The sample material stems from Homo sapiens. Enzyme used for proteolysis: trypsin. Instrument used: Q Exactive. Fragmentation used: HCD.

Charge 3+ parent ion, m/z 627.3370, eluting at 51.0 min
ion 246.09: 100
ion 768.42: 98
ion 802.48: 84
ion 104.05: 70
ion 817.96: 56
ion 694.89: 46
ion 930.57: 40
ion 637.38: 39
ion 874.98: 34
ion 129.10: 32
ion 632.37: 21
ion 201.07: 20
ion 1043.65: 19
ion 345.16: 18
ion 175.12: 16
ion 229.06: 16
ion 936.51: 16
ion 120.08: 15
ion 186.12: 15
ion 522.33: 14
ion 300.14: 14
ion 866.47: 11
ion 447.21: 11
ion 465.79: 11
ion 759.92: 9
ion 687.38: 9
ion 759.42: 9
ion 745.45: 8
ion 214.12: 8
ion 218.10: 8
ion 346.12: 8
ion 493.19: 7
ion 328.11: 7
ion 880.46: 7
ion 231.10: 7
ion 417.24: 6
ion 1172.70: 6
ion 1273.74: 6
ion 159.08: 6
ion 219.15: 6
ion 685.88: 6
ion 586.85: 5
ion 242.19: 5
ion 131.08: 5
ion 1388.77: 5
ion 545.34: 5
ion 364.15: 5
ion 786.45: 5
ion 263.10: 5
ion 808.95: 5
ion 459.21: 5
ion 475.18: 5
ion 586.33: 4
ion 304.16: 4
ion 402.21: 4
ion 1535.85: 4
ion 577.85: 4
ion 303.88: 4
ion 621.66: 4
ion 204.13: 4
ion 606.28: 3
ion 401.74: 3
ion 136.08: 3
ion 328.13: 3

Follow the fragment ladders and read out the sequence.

The precursor is at m/z 627.3370, its charge is 3+, and its neutral mass is 1878.989 Da.

Reading the y ions from the C-terminus, with water plus a proton (19.018) as the start:
y1 175.12: +156.10 = R
y2 304.16: +129.04 = E
y3 417.24: +113.08 = L/I
y4 545.34: +128.10 = K
y5 632.37: +87.03 = S
y6 745.45: +113.08 = L/I
y7 802.48: +57.03 = G
y8 930.57: +128.09 = K
y9 1043.65: +113.08 = L/I
y10 1172.70: +129.05 = E
y11 1273.74: +101.04 = T
y12 1388.77: +115.03 = D
y13 1535.85: +147.08 = F
Between the last y ion and the whole peptide (MH+): 344.15 = an open gap

b series, N-terminal residue first, counted from a proton (1.007):
b2 246.09: +245.08 = perhaps M + N (order unknown)
b3 345.16: +99.07 = V

That gives [gap 245.08]VFDTELKGLSKLER; these steps do not settle the rest. Leu and Ile weigh the same, so both are written L.

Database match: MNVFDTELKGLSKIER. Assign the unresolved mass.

MN accounts for the 245.08 gap (calc. 245.083).
Total: 1878.987 Da calculated, 1878.989 Da from the precursor.

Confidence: 0.99
Peaks accounted for: 104.05 is imm. M | 120.08 is imm. F | 175.12 is y1 | 186.12 is internal KG | 214.12 is internal NV | 218.10 is a2 | 229.06 is b2-NH3 | 231.10 is internal TE | 242.19 is internal LK | 246.09 is b2 | 263.10 is internal FD | 304.16 is y2 | 328.11 is internal DTE-H2O | 328.13 is b3-NH3 | 345.16 is b3 | 346.12 is internal DTE | 364.15 is internal FDT | 401.74 is y7++ | 417.24 is y3 | 459.21 is internal DTEL | 465.79 is y8++ | 493.19 is internal FDTE | 522.33 is y9++ | 545.34 is y4 | 577.85 is y10-H2O++ | 586.85 is y10++ | 621.66 is precursor-NH3+++ | 632.37 is y5 | 637.38 is y11++ | 685.88 is y12-H2O++ | 694.89 is y12++ | 745.45 is y6 | 759.42 is y13-H2O++ | 759.92 is y13-H2O++ iso1 | 768.42 is y13++ | 802.48 is y7 | 808.95 is y14-H2O++ | 817.96 is y14++ | 866.47 is y15-NH3++ | 874.98 is y15++ | 930.57 is y8 | 1043.65 is y9 | 1172.70 is y10 | 1273.74 is y11 | 1388.77 is y12 | 1535.85 is y13